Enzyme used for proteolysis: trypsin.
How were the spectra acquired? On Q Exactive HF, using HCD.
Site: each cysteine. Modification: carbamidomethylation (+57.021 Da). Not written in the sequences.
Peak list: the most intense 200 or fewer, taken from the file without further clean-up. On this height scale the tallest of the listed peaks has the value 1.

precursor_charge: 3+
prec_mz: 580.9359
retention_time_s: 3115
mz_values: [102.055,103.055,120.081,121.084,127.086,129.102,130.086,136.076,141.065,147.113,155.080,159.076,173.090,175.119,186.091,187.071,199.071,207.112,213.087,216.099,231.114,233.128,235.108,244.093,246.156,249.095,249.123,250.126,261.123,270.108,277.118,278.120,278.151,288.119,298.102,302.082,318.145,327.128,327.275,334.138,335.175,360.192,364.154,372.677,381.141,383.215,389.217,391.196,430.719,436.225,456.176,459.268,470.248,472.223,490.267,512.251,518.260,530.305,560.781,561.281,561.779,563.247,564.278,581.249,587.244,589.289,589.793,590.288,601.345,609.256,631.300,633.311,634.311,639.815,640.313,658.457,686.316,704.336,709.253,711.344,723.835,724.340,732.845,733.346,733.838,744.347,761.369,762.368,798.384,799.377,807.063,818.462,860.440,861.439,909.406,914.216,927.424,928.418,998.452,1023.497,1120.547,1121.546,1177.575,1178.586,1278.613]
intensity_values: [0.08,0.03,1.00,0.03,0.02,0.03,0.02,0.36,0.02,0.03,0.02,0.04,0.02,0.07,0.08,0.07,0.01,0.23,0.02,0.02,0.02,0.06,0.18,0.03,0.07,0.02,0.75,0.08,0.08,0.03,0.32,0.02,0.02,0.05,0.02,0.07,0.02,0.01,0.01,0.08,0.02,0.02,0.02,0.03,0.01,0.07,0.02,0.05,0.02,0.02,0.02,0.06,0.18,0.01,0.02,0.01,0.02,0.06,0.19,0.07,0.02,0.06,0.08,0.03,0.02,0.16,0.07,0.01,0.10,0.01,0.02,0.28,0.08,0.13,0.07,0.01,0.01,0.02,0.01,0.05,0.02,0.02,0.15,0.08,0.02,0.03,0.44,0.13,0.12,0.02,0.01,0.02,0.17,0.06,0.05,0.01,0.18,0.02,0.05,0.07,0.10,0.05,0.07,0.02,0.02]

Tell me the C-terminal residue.
R, arginine.

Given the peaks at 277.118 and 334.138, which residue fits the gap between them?
The spacing of 57.020 matches glycine (G), whose residue mass is 57.021.

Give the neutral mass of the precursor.
The m/z less the proton mass (1.00728), all multiplied by 3, is 1739.786 Da.

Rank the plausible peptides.
FEGETGPYVQYSHAR, 0.99

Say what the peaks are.
102.055 (E immonium), 120.081 (F immonium), 121.084 (F immonium M+1), 127.086 (int(GP-CO)), 136.076 (Y immonium), 141.065 (int(TG-H2O)), 155.080 (int(GP)), 159.076 (int(TG)), 175.119 (y1), 187.071 (int(EG)), 233.128 (int(PY-CO)), 246.156 (y2), 249.123 (a2), 250.126 (a2 M+1), 261.123 (int(PY)), 270.108 (int(GET-H2O)), 277.118 (b2), 278.120 (b2 M+1), 288.119 (int(GET)), 318.145 (int(GPY)), 334.138 (b3), 360.192 (int(PYV)), 372.677 (y6-NH3²⁺), 383.215 (y3), 391.196 (int(YVQ)), 430.719 (y7²⁺), 470.248 (y4), 512.251 (y8²⁺), 560.781 (y9²⁺), 561.281 (y9²⁺ M+1), 561.779 (y9²⁺ M+2), 589.289 (y10²⁺), 589.793 (y10²⁺ M+1), 631.300 (y11-NH3²⁺), 633.311 (y5), 634.311 (y5 M+1), 639.815 (y11²⁺), 640.313 (y11²⁺ M+1), 704.336 (y12²⁺), 723.835 (y13-H2O²⁺), 724.340 (y13-NH3²⁺), 732.845 (y13²⁺), 733.346 (y13²⁺ M+1), 744.347 (y6-NH3), 761.369 (y6), 762.368 (y6 M+1), 860.440 (y7), 861.439 (y7 M+1), 1023.497 (y8), 1120.547 (y9), 1121.546 (y9 M+1), 1177.575 (y10), 1178.586 (y10 M+1), 1278.613 (y11)
Probably mixed in: YAESFGATGMK (2+, m/z 581.27): 147.113 (y1), 235.108 (b2), 335.175 (y3), 436.225 (y4), 564.278 (y6), 798.384 (y8), 927.424 (y9)